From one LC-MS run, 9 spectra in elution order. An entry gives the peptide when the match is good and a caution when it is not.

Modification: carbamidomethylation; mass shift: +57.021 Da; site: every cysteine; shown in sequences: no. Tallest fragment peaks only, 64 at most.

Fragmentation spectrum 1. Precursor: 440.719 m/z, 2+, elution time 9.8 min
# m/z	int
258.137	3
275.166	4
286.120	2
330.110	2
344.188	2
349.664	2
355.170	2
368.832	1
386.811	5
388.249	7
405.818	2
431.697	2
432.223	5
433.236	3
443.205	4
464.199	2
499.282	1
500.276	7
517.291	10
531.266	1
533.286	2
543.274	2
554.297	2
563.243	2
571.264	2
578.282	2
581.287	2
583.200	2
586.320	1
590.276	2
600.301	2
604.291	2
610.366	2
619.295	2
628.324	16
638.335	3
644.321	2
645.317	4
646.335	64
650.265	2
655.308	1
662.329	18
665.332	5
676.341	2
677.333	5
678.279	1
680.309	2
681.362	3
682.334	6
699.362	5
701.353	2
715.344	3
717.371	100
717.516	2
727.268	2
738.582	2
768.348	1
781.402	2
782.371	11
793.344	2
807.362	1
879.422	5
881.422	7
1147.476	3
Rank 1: YAEELQK
Confidence: toss-up
Other possibilities: YAEEIQK [long shot]
Leucine and isoleucine cannot be told apart here.
Precursor neutral mass: 879.423 Da
Matched peaks (best match): 258.14 y2-NH3 | 275.17 y2 | 388.25 y3 | 443.21 int(AEEL) | 499.28 y4-H2O | 500.28 y4-NH3 | 517.29 y4 | 628.32 y5-H2O | 646.34 y5 | 699.36 y6-H2O | 717.37 y6

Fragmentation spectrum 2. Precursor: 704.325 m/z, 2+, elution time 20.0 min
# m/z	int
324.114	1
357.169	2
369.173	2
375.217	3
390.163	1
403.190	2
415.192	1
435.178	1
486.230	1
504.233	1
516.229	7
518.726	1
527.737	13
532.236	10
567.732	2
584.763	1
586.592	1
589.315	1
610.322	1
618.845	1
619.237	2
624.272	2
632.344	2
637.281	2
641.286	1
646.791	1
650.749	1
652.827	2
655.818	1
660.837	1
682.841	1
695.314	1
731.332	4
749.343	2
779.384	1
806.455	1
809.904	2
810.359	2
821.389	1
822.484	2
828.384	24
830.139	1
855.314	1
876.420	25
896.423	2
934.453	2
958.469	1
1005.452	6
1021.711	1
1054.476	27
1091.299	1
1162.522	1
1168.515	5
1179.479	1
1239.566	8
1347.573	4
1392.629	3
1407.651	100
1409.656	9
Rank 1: PAAYEPEFEQAR
Confidence: very likely
Chemical formula: C63H90N16O21
Precursor neutral mass: 1406.635 Da
Residues whose order the peaks leave open: P1-A2, P6-Q10, A11-R12
Matched peaks: 403.19 b4 | 486.23 y4-NH3 | 532.24 b5 | 584.76 y9^2 | 646.79 y11-H2O^2 | 695.31 precursor-H2O^2 | 876.42 y7 | 1005.45 y8 | 1162.52 b10 | 1168.52 y9 | 1239.57 y10 | 1407.65 precursor

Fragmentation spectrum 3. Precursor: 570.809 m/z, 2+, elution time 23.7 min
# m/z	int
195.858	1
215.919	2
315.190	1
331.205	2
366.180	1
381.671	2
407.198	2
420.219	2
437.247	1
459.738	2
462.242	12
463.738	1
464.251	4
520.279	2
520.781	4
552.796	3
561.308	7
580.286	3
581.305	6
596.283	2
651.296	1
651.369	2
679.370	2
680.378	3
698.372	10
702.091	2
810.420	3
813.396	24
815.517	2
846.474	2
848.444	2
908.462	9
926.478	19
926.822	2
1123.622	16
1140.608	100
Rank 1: TLIDHVMVGR
Confidence: near certain
Chemical formula: C49H85N15O14S
Precursor neutral mass: 1139.603 Da
Residues whose order the peaks leave open: V8-R10
Matched peaks: 331.21 y3 | 407.20 y7^2 | 462.24 y4 | 463.74 y8^2 | 520.28 y9^2 | 561.31 y5 | 679.37 b6 | 698.37 y6 | 810.42 b7 | 813.40 y7 | 908.46 y8-H2O | 926.48 y8 | 1140.61 precursor

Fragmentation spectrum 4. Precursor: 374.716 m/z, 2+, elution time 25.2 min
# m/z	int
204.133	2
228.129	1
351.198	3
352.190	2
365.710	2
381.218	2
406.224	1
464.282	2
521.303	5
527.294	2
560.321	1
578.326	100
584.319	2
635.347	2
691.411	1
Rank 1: GIGGLFGK
Confidence: near certain
Chemical formula: C35H57N9O9
Precursor neutral mass: 747.417 Da
Residues whose order the peaks leave open: G7-K8
Matched peaks: 204.13 y2 | 228.13 b3 | 351.20 y3 | 365.71 precursor-H2O^2 | 464.28 y4 | 521.30 y5 | 527.29 b6-H2O | 578.33 y6 | 584.32 b7-H2O | 691.41 y7

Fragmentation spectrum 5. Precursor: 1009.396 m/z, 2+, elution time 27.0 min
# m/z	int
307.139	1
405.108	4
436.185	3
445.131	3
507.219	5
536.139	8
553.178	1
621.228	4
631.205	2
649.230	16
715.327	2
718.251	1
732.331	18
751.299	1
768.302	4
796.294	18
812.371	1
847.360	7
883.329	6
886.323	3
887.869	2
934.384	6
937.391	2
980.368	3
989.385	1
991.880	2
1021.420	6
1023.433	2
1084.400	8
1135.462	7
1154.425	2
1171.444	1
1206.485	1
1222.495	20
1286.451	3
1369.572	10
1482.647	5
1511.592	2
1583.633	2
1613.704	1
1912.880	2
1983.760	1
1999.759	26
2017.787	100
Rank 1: DECMLFSNSSDPQAECK
Confidence: near certain
Chemical formula: C80H124N22O33S3
Precursor neutral mass: 2016.777 Da
Residues whose order the peaks leave open: D1-C3, P12-Q13, C16-K17
Matched peaks: 307.14 y2 | 405.11 b3 | 436.19 y3 | 507.22 y4 | 536.14 b4 | 649.23 b5 | 732.33 y6 | 768.30 a6 | 796.29 b6 | 847.36 y7 | 883.33 b7 | 934.38 y8 | 1021.42 y9 | 1084.40 b9 | 1135.46 y10 | 1154.43 b10-NH3 | 1171.44 b10 | 1222.50 y11 | 1286.45 b11 | 1369.57 y12 | 1482.65 y13 | 1511.59 b13 | 1613.70 y14 | 2017.79 precursor

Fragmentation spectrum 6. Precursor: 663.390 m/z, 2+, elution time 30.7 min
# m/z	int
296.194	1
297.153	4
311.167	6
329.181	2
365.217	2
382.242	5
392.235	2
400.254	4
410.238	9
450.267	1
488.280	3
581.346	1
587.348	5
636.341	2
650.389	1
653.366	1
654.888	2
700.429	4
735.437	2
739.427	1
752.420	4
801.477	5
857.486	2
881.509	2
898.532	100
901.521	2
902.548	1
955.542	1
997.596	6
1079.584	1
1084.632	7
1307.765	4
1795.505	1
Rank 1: AGLSVPTIVNQVK
Confidence: near certain
Chemical formula: C59H104N16O18
Precursor neutral mass: 1324.765 Da
Residues whose order the peaks leave open: A1-L3, N10-K13
Matched peaks: 311.17 b4-H2O | 329.18 b4 | 392.24 y7-H2O^2 | 410.24 b5-H2O | 488.28 y4 | 587.35 y5 | 700.43 y6 | 739.43 b8 | 801.48 y7 | 881.51 y8-NH3 | 898.53 y8 | 997.60 y9 | 1084.63 y10

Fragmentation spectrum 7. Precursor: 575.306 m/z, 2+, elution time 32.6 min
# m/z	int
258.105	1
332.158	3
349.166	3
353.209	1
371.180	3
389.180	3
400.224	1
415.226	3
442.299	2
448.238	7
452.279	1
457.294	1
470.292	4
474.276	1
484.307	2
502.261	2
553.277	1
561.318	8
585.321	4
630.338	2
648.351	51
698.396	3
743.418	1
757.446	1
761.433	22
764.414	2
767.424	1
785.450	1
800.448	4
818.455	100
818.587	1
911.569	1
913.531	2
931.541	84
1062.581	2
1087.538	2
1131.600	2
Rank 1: SMLGLSLVDSK
Confidence: near certain
Chemical formula: C49H88N12O17S
Precursor neutral mass: 1148.597 Da
Residues whose order the peaks leave open: D9-K11
Matched peaks: 332.16 b3 | 349.17 y3 | 371.18 b4-H2O | 389.18 b4 | 448.24 y4 | 502.26 b5 | 561.32 y5 | 630.34 y6-H2O | 648.35 y6 | 743.42 y7-H2O | 761.43 y7 | 800.45 y8-H2O | 818.46 y8 | 913.53 y9-H2O | 931.54 y9 | 1062.58 y10

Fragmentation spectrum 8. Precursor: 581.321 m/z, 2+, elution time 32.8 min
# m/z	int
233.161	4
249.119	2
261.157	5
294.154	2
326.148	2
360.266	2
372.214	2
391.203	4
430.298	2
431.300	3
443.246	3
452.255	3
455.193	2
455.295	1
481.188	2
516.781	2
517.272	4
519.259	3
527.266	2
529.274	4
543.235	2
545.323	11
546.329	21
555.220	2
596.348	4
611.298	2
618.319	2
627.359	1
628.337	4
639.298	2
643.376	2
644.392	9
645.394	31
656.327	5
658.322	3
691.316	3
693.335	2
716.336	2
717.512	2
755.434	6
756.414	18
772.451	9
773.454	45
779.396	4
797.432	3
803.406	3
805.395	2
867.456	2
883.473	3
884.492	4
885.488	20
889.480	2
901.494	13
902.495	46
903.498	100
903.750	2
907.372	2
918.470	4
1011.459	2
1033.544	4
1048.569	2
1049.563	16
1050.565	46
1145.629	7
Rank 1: LFEQVDALVK
Confidence: very likely
Chemical formula: C54H88N12O16
Precursor neutral mass: 1160.627 Da
Residues whose order the peaks leave open: A7-K10
Matched peaks: 233.16 a2 | 261.16 b2 | 430.30 y4 | 545.32 y5 | 627.36 y6-NH3 | 644.39 y6 | 755.43 y7-NH3 | 772.45 y7 | 883.47 y8-H2O | 901.49 y8 | 1048.57 y9

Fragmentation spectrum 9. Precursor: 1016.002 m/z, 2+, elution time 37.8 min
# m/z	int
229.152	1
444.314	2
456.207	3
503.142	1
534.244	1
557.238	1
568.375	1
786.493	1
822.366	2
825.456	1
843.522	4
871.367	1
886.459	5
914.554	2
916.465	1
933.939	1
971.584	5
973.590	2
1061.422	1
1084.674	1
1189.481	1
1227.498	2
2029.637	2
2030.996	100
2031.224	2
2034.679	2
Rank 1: SGDPVTCDDIGAGGALTALLK
Confidence: very likely
Chemical formula: C85H143N23O32S
Precursor neutral mass: 2029.989 Da
Residues whose order the peaks leave open: S1-D3, P4-V5, T6-D9, G14-T17, A18-K21
Matched peaks: 444.31 y4 | 456.21 b5 | 786.49 y8 | 843.52 y9 | 886.46 y18^2 | 914.55 y10 | 971.58 y11 | 1084.67 y12 | 1227.50 b13-H2O | 2031.00 precursor

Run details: Organism of origin: Periconia digitata. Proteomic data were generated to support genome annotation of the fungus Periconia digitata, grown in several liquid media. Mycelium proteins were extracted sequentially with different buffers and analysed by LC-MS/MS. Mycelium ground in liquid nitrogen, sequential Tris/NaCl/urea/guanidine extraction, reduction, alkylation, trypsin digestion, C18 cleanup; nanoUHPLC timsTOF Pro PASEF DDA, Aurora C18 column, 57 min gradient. The sample: strain: Y3 (CNCM I-4278); material: mycelium. Enzymatic digestion was performed using trypsin. Acquisition was done on timsTOF Pro.